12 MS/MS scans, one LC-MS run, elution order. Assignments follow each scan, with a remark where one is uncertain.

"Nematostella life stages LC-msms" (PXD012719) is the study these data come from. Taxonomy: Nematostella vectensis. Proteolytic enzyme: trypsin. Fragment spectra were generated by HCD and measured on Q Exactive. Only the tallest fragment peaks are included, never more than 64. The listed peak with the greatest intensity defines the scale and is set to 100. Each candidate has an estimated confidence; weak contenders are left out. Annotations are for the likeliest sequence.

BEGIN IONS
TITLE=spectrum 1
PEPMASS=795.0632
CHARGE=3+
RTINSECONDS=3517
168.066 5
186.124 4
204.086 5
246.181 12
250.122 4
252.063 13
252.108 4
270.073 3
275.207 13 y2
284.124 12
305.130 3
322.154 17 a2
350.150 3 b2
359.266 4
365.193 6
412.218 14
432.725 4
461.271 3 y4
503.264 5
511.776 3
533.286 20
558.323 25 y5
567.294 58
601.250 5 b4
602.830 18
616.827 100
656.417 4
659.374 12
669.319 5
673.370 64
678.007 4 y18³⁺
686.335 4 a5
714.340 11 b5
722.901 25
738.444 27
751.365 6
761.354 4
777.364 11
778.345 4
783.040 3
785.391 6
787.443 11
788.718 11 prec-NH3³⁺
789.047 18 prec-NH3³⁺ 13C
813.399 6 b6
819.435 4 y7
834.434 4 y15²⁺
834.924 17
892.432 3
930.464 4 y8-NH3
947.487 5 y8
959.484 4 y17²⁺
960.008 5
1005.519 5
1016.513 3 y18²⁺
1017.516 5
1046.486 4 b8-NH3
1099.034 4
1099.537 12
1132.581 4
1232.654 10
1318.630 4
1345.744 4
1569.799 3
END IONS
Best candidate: WYNHIVSYGEGKQNFPGEKK isolated at M+2 (very high)
Calculated mass: 2380.1600 Da; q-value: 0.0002; Protein match: Elongation factor 1 beta central acidic region eukaryote domain-containing protein (NEMVEDRAFT_v1g173281, A7SQR0); Protein's organism: Nematostella vectensis

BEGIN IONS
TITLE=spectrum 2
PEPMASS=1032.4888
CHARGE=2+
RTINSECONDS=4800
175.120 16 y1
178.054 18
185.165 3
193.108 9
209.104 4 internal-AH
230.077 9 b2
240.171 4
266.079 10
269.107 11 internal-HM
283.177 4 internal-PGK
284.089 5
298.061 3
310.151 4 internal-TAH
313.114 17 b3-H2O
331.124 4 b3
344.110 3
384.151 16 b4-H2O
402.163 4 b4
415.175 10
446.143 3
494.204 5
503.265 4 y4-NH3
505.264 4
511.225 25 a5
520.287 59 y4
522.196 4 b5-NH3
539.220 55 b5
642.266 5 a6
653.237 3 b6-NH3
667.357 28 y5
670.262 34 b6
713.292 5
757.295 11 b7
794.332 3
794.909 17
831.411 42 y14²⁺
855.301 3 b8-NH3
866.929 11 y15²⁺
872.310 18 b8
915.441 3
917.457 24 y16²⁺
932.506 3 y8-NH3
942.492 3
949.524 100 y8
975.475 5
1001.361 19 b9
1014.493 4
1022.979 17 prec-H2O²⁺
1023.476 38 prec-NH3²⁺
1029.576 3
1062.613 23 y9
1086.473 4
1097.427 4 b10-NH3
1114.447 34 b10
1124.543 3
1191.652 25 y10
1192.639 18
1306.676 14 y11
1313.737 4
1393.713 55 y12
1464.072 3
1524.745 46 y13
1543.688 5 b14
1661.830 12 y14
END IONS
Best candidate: NDTAHMSDELPGKFPFTR isolated at M+1 (very high)
Calculated mass: 2061.9578 Da; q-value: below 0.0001; Protein match: methylmalonyl-CoA mutase (NEMVEDRAFT_v1g238314, A7RHJ6); Protein's organism: Nematostella vectensis

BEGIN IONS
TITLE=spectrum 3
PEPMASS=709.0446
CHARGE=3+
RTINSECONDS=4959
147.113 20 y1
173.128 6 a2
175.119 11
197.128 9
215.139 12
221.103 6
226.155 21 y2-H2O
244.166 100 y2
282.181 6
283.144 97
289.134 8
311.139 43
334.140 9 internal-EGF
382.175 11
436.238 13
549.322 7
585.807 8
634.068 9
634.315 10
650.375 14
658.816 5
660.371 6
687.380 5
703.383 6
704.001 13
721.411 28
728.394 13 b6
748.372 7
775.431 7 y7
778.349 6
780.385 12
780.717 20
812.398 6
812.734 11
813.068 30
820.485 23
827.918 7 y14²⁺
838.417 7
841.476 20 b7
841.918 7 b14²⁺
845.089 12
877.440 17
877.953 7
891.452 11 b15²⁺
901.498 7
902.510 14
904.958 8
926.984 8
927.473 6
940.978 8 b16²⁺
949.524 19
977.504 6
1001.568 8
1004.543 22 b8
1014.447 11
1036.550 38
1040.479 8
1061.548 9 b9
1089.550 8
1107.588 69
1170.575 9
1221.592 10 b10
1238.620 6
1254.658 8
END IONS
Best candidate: ISLREELYGC[+57.0215]KEGFVVPK isolated at M+1 (very high)
Calculated mass: 2123.1085 Da; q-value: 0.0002; Protein match: Uncharacterized protein (NEMVEDRAFT_v1g247592, A7SV43); Protein's organism: Nematostella vectensis

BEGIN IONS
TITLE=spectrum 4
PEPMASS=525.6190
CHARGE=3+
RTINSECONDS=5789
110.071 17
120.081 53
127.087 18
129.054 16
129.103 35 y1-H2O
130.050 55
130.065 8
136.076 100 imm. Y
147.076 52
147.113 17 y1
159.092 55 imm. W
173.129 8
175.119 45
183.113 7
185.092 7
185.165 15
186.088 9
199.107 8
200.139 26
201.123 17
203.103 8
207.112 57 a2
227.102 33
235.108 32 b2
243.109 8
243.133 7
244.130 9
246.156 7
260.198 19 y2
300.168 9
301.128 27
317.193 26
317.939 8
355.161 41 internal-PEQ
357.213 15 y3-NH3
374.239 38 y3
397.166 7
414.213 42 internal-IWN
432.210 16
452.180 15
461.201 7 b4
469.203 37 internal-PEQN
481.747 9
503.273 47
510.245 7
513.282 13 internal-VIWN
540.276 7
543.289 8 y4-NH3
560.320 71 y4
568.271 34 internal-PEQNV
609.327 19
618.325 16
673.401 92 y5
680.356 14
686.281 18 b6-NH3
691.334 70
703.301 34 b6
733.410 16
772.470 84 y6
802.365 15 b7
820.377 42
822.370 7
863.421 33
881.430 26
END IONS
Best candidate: YAPEQNVVIWNIK isolated at M+1 (very high)
Calculated mass: 1572.8300 Da; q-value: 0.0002; Protein match: MHD domain-containing protein (NEMVEDRAFT_v1g162648, A7RTW3); Protein's organism: Nematostella vectensis

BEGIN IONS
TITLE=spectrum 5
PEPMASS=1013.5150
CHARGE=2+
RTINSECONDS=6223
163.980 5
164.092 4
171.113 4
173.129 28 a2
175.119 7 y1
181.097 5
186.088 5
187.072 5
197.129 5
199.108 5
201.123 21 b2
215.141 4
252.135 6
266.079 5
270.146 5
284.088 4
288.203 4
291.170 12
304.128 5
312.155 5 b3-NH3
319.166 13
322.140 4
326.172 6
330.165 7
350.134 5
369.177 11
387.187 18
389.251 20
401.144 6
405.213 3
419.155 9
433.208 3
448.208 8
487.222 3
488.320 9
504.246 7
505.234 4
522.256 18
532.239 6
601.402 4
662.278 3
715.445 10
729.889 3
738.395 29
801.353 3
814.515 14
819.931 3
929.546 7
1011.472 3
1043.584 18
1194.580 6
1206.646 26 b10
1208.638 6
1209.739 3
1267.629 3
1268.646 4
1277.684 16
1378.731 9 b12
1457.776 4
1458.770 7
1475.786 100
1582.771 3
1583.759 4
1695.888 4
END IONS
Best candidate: SLQESEKLYKTAEALC[+57.0215]R (low)

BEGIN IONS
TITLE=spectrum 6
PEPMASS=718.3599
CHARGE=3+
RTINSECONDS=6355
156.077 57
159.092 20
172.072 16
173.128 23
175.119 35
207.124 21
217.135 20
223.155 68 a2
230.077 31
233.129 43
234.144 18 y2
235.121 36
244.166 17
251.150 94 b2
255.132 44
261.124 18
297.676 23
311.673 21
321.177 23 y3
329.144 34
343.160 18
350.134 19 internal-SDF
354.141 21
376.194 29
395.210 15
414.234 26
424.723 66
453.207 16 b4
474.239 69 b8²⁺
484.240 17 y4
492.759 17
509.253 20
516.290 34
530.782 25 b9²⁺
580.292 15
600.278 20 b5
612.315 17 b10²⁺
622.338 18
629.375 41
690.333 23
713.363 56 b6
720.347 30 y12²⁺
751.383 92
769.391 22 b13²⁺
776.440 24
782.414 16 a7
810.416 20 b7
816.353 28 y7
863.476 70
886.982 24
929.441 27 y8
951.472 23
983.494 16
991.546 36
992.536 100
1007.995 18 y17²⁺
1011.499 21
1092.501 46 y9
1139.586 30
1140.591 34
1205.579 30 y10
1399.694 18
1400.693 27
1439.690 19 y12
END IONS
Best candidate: HLSDFLPHLYISNMYSSK isolated at M+1 (very high)
Calculated mass: 2151.0459 Da; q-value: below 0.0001

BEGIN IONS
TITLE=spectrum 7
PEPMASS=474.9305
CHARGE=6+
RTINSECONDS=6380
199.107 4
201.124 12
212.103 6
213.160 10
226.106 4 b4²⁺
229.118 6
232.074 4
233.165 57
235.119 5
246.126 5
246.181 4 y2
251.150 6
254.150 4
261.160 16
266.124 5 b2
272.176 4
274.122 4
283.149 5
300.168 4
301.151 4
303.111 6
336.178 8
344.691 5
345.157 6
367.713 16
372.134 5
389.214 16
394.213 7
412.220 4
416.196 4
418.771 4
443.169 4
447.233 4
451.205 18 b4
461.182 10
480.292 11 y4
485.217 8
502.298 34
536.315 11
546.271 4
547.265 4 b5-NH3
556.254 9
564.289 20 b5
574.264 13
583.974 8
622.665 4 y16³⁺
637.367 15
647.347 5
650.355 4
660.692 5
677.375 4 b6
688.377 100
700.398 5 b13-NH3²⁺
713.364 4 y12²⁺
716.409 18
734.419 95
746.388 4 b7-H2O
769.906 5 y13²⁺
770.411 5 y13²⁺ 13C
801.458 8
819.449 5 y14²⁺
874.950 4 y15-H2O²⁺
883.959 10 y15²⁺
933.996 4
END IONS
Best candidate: HQQGLISVLVEVIDHHKDELAPHVK isolated at M+3 (high)
Calculated mass: 2840.5297 Da; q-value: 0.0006; Protein match: Uncharacterized protein (NEMVEDRAFT_v1g113641, A7SCR9); Protein's organism: Nematostella vectensis

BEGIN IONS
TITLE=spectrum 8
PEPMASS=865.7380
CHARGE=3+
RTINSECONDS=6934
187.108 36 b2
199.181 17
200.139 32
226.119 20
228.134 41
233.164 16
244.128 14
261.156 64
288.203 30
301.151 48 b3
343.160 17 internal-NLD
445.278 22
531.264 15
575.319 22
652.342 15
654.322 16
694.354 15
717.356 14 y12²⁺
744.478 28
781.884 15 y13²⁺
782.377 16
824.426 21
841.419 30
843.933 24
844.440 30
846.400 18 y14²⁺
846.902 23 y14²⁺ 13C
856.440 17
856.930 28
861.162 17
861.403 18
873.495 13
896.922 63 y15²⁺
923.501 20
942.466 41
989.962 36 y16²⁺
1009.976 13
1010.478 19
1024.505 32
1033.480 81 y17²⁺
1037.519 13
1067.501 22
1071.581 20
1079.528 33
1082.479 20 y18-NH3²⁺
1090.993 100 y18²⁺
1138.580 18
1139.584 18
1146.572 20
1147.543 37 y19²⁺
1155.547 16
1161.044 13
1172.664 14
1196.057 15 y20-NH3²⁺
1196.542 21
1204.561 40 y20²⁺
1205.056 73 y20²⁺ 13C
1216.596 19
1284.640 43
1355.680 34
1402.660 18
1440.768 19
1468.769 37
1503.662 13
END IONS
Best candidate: SVNLDSWTEEQMASIQSWGNRR isolated at M+1 (high)
Calculated mass: 2593.1979 Da; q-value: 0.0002; Protein match: Arf-GAP domain-containing protein (NEMVEDRAFT_v1g130736, A7ST58); Protein's organism: Nematostella vectensis

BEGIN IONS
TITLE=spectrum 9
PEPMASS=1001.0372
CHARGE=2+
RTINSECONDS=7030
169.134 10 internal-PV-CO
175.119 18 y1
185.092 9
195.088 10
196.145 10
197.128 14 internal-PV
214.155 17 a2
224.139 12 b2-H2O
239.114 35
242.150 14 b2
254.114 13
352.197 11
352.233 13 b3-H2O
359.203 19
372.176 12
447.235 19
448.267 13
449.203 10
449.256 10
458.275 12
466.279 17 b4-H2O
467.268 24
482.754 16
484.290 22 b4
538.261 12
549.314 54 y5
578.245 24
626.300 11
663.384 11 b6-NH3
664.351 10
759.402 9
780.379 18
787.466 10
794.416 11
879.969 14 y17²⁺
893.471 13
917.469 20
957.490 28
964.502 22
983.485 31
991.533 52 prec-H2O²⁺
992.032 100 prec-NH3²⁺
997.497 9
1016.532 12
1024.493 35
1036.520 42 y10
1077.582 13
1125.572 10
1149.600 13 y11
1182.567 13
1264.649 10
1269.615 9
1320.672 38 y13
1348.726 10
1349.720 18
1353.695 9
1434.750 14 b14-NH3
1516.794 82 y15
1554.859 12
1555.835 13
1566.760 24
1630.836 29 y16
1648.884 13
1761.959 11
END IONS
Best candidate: QLKNPVGNIGALMDFGLGR isolated at M+1 (very high)
Calculated mass: 1999.0673 Da; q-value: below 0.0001; Protein match: Very long-chain specific acyl-CoA dehydrogenase, mitochondrial (NEMVEDRAFT_v1g226991, A7SA87); Protein's organism: Nematostella vectensis

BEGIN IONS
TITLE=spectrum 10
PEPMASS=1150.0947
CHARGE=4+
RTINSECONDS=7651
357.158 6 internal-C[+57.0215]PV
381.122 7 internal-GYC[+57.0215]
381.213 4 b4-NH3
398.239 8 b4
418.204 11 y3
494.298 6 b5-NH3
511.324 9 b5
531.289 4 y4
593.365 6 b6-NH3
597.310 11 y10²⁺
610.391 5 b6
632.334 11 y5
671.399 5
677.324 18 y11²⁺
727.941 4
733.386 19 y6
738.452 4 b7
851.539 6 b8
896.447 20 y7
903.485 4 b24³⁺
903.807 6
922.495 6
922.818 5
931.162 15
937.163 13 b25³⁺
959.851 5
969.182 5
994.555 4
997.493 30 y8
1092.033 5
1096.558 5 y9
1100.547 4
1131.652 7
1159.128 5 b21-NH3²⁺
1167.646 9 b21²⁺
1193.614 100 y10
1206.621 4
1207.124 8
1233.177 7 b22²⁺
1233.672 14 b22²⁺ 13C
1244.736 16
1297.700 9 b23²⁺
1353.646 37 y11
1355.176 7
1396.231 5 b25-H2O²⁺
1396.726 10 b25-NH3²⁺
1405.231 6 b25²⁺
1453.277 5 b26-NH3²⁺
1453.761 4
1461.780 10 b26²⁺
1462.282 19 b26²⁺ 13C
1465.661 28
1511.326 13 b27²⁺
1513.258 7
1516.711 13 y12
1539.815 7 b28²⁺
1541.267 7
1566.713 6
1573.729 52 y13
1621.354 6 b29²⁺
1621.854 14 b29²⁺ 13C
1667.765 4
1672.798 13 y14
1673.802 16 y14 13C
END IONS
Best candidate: GILNLVQISPRTKHENSVFTVMENTLVGYC[+57.0215]PVTYTTLNER isolated at M+3 (very high)
Calculated mass: 4593.3360 Da; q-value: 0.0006; Protein match: Vitellogenin (NEMVEDRAFT_v1g205229, A7S177); Protein's organism: Nematostella vectensis

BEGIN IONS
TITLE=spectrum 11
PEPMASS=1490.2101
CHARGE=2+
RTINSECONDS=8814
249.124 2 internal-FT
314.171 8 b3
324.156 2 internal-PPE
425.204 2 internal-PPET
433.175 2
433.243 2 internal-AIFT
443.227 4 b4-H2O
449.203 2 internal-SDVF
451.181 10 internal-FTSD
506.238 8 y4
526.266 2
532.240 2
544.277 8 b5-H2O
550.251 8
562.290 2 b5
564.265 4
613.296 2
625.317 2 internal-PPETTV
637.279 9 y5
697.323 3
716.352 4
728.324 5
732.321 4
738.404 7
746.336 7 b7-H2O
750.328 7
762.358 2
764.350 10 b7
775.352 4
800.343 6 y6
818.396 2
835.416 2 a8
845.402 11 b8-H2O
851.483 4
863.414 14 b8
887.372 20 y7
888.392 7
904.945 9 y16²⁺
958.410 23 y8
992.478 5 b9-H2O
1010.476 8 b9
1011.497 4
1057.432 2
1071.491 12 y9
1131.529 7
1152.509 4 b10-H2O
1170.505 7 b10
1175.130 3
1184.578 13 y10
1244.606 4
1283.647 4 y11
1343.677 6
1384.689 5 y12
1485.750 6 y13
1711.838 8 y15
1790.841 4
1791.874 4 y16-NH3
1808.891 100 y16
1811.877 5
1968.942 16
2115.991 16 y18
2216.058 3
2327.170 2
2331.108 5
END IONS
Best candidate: EAIFTSDVFC[+57.0215]PPETTVLLASYMC[+57.0215]QAK isolated at M+1 (very high)
Calculated mass: 2977.3912 Da; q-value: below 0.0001; Protein match: FERM domain-containing protein (NEMVEDRAFT_v1g247943, A7SXF9); Protein's organism: Nematostella vectensis

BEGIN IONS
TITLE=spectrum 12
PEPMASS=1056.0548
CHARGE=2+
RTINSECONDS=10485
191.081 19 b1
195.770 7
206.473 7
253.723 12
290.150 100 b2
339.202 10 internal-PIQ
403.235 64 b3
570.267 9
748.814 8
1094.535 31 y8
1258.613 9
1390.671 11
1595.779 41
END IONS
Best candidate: [+43.0058]-FVILPIQYPEIWQMYK (low)